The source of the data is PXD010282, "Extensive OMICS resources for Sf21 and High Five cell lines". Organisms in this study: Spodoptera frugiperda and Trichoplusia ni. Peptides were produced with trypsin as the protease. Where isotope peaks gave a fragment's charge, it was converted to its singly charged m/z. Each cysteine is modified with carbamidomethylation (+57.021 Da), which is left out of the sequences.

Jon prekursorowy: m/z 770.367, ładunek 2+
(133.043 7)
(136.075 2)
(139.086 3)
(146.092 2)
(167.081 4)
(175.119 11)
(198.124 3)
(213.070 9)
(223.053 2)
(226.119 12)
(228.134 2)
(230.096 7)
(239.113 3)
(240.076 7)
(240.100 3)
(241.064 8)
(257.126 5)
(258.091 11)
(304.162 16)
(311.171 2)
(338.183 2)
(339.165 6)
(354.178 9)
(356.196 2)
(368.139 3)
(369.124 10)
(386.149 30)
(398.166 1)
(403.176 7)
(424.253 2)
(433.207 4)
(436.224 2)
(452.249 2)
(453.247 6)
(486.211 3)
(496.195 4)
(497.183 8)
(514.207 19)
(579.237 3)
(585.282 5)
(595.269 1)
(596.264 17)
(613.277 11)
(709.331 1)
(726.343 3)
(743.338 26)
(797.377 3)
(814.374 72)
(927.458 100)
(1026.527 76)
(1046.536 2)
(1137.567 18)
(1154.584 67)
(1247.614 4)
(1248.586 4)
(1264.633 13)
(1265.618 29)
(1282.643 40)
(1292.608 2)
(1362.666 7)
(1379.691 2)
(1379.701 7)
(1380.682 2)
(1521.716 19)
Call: CPQQVIAFYEER
Estimated probability: 99%
Modified residues: only the fixed ones; Theoretical neutral mass: 1538.7188 Da; Matched intensity: 86%; Backbone bonds with an ion: 11 of 11; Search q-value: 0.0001; Neutral mass: 1538.719 Da; Stretches of unproven order: none
Fragment annotation:
133.043	a1
136.075	immonium Y
175.119	y1
198.124	internal-PQ-28
226.119	internal-PQ
228.134	internal-QV
230.096	a2
257.126	internal-QQ
258.091	b2
304.162	y2
354.178	internal-PQQ
356.196	internal-QQV
368.139	b3-18
369.124	b3-17
386.149	b3
433.207	y3
453.247	internal-PQQV
486.211	a4
496.195	b4-18
497.183	b4-17
514.207	b4
579.237	y4-17
585.282	a5
595.269	b5-18
596.264	y4
613.277	b5
709.331	b6-17
743.338	y5
814.374	y6
927.458	y7
1026.527	y8
1137.567	y9-17
1154.584	y9
1264.633	y10-18
1265.618	y10-17
1282.643	y10
1362.666	y11-17
1379.691	y11
1380.682	y11+i